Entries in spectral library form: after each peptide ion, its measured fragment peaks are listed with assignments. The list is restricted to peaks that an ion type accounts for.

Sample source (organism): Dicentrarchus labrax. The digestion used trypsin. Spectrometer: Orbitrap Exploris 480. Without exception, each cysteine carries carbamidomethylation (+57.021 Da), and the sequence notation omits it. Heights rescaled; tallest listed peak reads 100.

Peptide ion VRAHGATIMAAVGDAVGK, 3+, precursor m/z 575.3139
#1 120.081; 44% <b2-17^2+>
#2 129.102; 60% <y1-18>
#3 130.086; 18% <y1-17>
#4 147.113; 42% <y1>
#5 171.113; 24% <int. AV>
#6 204.134; 36% <y2>
#7 261.152; 21% <b5^2+>
#8 296.670; 37% <b6^2+>
#9 303.203; 16% <y3>
#10 338.187; 100% <b7-18^2+>
#11 343.160; 14% <int. AVGD>
#12 347.193; 84% <b7^2+>
#13 374.242; 15% <y4>
#14 394.730; 38% <b8-18^2+>
#15 403.735; 52% <b8^2+>
#16 469.256; 31% <b9^2+>
#17 504.775; 35% <b10^2+>
#18 540.294; 17% <b11^2+>
#19 546.289; 66% <y6>
#20 645.358; 42% <y7>
#21 675.369; 36% <b7-18>
#22 716.394; 54% <y8>
#23 787.430; 66% <y9>
#24 806.467; 49% <b8>
#25 918.471; 40% <y10>
Posterior probability: 0.99

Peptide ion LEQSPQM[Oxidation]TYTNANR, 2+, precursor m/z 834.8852
#1 157.109; 8% <y1-18>
#2 158.092; 8% <y1-17>
#3 175.119; 100% <y1>
#4 215.138; 20% <a2>
#5 243.133; 27% <b2>
#6 287.134; 60% <int. TNA>
#7 289.161; 9% <y2>
#8 360.197; 7% <y3>
#9 371.193; 16% <b3>
#10 450.198; 26% <int. YTNA>
#11 458.228; 13% <b4>
#12 474.245; 13% <y4>
#13 574.274; 13% <y10-64^2+>
#14 575.288; 31% <y5>
#15 597.769; 9% <y10-17^2+>
#16 606.279; 66% <y10^2+>
#17 649.791; 12% <y11^2+>
#18 704.819; 9% <y12-18^2+>
#19 738.356; 25% <y6>
#20 839.395; 32% <y7>
#21 922.436; 10% <y8-64>
#22 986.434; 21% <y8>
#23 1114.501; 7% <y9>
#24 1147.549; 54% <y10-64>
#25 1211.551; 68% <y10>
#26 1234.587; 21% <y11-64>
#27 1298.575; 26% <y11>
#28 1426.646; 7% <y12>
Posterior probability: 0.99